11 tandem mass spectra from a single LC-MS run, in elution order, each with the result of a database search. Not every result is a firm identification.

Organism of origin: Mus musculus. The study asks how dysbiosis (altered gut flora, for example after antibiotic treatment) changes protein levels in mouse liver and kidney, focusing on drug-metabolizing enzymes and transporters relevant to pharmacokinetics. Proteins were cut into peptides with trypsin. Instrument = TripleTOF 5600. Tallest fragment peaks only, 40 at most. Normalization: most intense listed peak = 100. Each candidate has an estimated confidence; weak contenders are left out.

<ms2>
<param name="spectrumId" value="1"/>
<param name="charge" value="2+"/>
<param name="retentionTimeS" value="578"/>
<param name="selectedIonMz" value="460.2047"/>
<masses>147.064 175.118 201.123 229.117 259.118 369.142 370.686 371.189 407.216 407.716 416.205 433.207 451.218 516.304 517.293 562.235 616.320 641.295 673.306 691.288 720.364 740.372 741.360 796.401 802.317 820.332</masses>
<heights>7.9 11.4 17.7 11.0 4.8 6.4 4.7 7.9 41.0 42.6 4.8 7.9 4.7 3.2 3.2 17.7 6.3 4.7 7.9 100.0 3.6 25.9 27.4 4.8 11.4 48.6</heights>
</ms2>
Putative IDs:
#1 VEEEEER (0.70)
Observed mass: 918.395 Da
Fragment annotation: y1 at 175.118, a2 at 201.123, b2 at 229.117, y3 at 433.207, y5 at 691.288, y6-H2O at 802.317, y6 at 820.332

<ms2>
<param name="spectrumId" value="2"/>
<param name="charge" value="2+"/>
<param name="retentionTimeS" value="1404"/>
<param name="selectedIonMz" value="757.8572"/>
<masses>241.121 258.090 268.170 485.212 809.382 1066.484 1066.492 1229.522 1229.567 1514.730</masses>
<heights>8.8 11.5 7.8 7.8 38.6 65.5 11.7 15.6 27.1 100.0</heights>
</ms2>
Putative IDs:
#1 ATIYPC[Carbamidomethyl]PEHAAER (0.90)
Theoretical neutral mass: 1513.6984 Da | Observed mass: 1513.700 Da
Fragment annotation: internal-PC[Carbamidomethyl] at 258.090, b3-H2O at 268.170, y8²⁺ at 485.212, y7 at 809.382, y9 at 1066.484, y10 at 1229.522

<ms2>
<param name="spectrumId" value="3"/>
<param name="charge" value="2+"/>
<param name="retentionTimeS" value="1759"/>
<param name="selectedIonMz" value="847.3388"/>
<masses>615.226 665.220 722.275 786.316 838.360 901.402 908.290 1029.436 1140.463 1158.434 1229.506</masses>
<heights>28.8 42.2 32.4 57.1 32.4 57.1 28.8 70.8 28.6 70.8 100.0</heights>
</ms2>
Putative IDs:
#1 GDYEAEGADGYNYNR (0.60)
Observed mass: 1692.663 Da
Fragment annotation: b7 at 722.275, y9 at 1029.436, y10-H2O at 1140.463, y11 at 1229.506

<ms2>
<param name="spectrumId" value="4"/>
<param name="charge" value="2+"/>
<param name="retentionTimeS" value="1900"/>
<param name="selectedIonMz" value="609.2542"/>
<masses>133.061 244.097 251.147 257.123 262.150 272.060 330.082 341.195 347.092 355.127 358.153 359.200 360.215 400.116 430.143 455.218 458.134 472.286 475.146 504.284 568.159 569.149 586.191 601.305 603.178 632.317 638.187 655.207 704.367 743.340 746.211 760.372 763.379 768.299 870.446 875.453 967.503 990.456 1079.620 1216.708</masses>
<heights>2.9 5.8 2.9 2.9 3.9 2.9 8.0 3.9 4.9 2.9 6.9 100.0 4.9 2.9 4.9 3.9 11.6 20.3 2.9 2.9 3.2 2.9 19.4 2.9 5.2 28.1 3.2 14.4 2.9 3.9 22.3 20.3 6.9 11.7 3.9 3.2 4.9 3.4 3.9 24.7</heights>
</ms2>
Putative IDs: no reliable match
Observed mass: 1216.494 Da

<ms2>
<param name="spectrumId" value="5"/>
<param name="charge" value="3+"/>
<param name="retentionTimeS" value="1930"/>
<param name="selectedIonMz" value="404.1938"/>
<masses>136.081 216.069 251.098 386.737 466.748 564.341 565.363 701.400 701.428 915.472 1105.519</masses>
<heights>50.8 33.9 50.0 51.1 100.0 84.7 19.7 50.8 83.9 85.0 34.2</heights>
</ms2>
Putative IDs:
#1 DYC[Carbamidomethyl]AHYLIR (0.90)
Theoretical neutral mass: 1209.5601 Da | Observed mass: 1209.560 Da
Fragment annotation: a2 at 251.098, y7²⁺ at 466.748, y4 at 564.341, y5 at 701.400

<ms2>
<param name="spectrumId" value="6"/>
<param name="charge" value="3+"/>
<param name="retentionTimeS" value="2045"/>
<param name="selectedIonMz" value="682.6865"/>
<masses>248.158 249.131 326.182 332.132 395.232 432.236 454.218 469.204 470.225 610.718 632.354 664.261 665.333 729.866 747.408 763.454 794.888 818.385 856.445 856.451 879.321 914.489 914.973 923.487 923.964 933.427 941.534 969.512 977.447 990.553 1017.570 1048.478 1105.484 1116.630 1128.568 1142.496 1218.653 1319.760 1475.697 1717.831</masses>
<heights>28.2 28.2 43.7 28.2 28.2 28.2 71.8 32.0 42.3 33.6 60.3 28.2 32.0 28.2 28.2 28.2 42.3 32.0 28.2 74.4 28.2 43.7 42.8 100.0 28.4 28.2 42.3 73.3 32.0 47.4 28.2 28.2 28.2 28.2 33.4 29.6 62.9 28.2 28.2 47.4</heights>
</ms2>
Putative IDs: no confident match
Observed mass: 2045.038 Da

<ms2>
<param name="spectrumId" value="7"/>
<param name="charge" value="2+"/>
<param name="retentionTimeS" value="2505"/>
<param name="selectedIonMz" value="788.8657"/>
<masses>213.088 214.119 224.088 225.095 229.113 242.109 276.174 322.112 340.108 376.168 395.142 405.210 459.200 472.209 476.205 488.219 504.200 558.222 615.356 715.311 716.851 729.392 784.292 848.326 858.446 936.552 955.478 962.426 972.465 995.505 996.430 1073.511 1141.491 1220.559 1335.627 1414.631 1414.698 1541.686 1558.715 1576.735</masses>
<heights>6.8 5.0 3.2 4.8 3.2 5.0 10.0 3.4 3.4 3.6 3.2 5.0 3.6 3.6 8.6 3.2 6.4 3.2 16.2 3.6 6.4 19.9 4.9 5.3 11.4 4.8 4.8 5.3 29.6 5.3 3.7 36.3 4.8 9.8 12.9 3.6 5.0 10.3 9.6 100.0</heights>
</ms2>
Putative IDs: no reliable match
Observed mass: 1575.717 Da

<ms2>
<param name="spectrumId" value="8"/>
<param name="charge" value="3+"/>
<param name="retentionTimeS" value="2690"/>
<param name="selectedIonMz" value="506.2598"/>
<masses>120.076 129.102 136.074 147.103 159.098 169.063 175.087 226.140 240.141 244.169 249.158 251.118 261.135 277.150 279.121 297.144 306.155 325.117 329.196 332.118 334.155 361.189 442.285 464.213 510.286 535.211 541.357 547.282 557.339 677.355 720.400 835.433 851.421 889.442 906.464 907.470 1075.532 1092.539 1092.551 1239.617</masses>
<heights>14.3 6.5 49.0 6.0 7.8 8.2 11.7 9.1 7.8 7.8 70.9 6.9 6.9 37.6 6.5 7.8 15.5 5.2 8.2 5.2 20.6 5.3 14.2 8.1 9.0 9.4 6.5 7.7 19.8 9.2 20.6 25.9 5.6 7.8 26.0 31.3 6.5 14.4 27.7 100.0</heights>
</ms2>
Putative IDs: unknown
Observed mass: 1515.758 Da

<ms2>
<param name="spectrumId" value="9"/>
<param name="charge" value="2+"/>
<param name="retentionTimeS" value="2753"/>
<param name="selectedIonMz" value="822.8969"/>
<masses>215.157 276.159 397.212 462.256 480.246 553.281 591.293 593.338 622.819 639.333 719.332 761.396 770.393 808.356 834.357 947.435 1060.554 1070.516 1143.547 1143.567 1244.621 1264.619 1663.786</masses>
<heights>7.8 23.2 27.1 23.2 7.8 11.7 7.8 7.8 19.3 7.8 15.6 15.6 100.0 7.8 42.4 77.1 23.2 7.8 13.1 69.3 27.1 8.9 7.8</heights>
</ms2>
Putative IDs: none found
Observed mass: 1643.779 Da

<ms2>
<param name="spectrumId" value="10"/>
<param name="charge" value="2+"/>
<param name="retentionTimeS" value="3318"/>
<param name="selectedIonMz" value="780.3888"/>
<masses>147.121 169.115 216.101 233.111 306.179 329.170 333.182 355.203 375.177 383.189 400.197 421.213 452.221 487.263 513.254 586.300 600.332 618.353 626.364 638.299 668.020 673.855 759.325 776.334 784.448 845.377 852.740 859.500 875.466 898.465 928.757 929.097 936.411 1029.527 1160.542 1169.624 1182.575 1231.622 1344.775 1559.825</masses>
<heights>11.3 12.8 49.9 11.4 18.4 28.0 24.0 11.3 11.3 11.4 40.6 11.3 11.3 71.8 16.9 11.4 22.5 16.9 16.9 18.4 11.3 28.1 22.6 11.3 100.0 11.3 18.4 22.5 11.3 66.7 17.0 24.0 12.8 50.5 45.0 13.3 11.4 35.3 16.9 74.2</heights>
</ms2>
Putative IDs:
#1 TNLAMMNPSLPGWK (0.90)
Theoretical neutral mass: 1558.7636 Da | Observed mass: 1558.763 Da
Fragment annotation: b2 at 216.101, b4-NH3 at 383.189, y4 at 487.263, b5-H2O at 513.254, b7-NH3 at 759.325, b7 at 776.334, y7 at 784.448, y8 at 898.465, y9 at 1029.527, y10 at 1160.542

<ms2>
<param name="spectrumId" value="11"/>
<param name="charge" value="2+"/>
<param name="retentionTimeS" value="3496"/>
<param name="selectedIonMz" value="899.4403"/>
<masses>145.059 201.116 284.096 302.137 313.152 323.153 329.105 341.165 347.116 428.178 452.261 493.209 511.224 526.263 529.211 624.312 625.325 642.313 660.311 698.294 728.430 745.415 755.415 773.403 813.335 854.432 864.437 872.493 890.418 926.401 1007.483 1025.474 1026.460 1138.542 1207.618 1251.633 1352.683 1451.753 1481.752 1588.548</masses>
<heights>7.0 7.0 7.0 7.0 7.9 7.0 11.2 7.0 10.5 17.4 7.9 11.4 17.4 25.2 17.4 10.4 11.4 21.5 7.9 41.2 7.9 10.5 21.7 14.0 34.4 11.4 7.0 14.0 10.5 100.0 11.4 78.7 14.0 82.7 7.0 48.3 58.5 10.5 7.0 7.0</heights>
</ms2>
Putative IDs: no peptide assigned
Observed mass: 1796.866 Da